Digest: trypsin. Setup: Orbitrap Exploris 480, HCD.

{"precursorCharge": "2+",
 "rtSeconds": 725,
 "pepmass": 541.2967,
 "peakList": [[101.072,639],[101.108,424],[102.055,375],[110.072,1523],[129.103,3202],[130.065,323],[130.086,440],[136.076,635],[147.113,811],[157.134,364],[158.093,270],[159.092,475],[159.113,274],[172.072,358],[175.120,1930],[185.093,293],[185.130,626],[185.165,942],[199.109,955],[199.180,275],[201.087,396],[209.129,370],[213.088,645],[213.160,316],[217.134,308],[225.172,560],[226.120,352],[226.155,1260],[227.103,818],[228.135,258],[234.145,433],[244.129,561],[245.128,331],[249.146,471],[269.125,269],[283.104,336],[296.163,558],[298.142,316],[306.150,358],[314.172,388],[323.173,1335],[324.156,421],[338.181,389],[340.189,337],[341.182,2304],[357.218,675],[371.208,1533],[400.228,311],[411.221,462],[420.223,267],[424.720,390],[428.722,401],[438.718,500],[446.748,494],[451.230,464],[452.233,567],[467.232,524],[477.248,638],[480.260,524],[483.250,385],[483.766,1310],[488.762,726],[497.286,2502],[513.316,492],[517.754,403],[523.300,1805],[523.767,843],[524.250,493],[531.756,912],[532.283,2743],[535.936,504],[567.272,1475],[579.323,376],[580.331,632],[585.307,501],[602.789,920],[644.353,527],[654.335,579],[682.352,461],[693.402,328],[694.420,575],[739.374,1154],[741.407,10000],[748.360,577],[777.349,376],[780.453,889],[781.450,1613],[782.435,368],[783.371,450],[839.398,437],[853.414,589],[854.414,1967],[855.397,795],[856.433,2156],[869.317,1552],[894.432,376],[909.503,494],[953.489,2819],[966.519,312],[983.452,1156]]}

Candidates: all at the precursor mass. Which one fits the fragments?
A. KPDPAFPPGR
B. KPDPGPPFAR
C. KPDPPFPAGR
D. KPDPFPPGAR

Option D. Matching the b and y ions to the spectrum gives 10 for A, 10 for B, 12 for C and 15 for D.

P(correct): 0.99
Annotation: 101.11 is a1, 158.09 is y1-NH3, 175.12 is y1, 185.09 is int(PD-CO), 209.13 is b2-NH3, 213.09 is int(PD), 217.13 is int(PF-CO), 226.12 is int(PGA), 226.16 is b2, 245.13 is int(PF), 249.15 is y5(2+), 314.17 is y6-NH3(2+), 323.17 is b3-H2O, 324.16 is b3-NH3, 341.18 is b3, 371.21 is y7(2+), 400.23 is y4, 420.22 is b4-H2O, 428.72 is y8(2+), 477.25 is y9(2+), 480.26 is y5-NH3, 497.29 is y5, 532.28 is precursor-H2O(2+), 585.31 is b5, 644.35 is y6, 682.35 is b6, 741.41 is y7, 839.40 is y8-NH3, 856.43 is y8, 953.49 is y9